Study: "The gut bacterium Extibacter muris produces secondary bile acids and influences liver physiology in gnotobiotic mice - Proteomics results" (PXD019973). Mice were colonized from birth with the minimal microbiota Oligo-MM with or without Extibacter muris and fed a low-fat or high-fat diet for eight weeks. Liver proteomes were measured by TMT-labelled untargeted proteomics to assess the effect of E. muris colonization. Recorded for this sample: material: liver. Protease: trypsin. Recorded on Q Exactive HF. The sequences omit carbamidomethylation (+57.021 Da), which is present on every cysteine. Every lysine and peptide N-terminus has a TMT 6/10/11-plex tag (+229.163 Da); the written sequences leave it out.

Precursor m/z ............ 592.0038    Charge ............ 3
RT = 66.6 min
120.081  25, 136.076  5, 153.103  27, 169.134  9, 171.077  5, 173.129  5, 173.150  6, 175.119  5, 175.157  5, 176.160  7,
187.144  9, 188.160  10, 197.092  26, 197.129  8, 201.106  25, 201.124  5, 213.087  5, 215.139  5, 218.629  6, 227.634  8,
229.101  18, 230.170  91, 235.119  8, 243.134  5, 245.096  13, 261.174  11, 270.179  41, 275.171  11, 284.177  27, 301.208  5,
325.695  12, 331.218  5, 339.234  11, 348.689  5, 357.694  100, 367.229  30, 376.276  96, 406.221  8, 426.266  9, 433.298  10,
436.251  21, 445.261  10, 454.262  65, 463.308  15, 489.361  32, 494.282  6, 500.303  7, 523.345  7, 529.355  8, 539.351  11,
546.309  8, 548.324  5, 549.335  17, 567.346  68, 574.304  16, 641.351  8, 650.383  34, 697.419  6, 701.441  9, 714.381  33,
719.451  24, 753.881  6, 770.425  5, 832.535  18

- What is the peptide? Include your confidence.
  HSLM(+15.99)PMLETLK
How sure: confident

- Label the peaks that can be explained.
  376.276 is y1 | 489.361 is y2 | 719.451 is y4 | 832.535 is y5 | 367.229 is b1 | 454.262 is b2 | 227.634 is b2^2+ | 567.346 is b3 | 284.177 is b3^2+ | 714.381 is b4 | 357.694 is b4^2+ | 406.221 is b5^2+ | 701.441 is y4-H2O | 436.251 is b2-H2O | 218.629 is b2-H2O^2+ | 549.335 is b3-H2O | 275.171 is b3-H2O^2+ | 650.383 is b4-CH4SO | 348.689 is b4-H2O^2+ | 339.234 is a1 | 426.266 is a2 | 539.351 is a3 | 173.129 is int SL-CO | 187.144 is int TL-CO | 197.129 is int TL-H2O | 201.106 is int PM-CO | 201.124 is int SL | 215.139 is int TL | 229.101 is int PM | 243.134 is int LE | 245.096 is int M(+15.99)P | 230.170 is tag ion

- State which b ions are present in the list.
  b1, b2, b3, b4 and b5.

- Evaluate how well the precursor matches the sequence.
  Calculated m/z: 592.0051; error: -2.2 ppm.

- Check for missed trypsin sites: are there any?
  No site was missed.

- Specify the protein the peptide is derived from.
  Apolipoprotein A-I (Apoa1, Q00623), residues 237 to 247.